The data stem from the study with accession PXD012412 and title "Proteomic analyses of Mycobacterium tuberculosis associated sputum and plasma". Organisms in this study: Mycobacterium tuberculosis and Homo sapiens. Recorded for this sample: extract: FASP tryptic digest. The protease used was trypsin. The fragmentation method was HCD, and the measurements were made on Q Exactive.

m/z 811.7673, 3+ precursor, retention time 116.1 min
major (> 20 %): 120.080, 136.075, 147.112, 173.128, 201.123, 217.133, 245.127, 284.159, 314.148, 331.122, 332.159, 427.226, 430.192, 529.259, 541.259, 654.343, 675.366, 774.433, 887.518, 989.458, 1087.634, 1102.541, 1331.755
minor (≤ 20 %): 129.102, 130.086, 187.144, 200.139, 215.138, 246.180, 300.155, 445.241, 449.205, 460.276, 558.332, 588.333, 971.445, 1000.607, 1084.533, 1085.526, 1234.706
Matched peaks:
mz,ion
147.112,y1 +K
246.180,y2 +V
173.128,y3^2+ +V
460.276,y4 +D
588.333,y5 +Q
675.366,y6 +S
774.433,y7 +V
887.518,y8 +I
1000.607,y9 +L
1087.634,y10 +S
1234.706,y11 +F
1331.755,y12 +P
201.123,b2 +SL
449.205,b4 +TM[+15.9949]
989.458,b9
1102.541,b10 +I
129.102,y1-H2O
130.086,y1-NH3
284.159,b3-H2O
971.445,b9-H2O
1084.533,b10-H2O
187.144,int(LT-CO)
215.138,int(LT)
217.133,int(PF-CO)
245.127,int(PF)
314.148,int(PFS-H2O)
331.122,int(SQD)
332.159,int(PFS)
430.192,int(VSQD)
445.241,int(IPFS)
541.259,int(PTLDN)
654.343,int(PTLDNI)
120.080,imm(F)
Interpretation: SLTM[+15.9949]PTLDNIPFSLIVSQDVVK - 99%
Mods: oxidation on M4 | Elemental formula: C109H181N25O35S | Mass error: -3.0 ppm | Intensity explained: 88% | Bonds covered: 15 of 21 | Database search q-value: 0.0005 | Protein: BPI fold-containing family B member 1 (BPIFB1, Q8TDL5) | Position in protein: 269-290 | Species: Homo sapiens | Measured neutral mass: 2432.280 Da | Peptide ends: one end was not made by the enzyme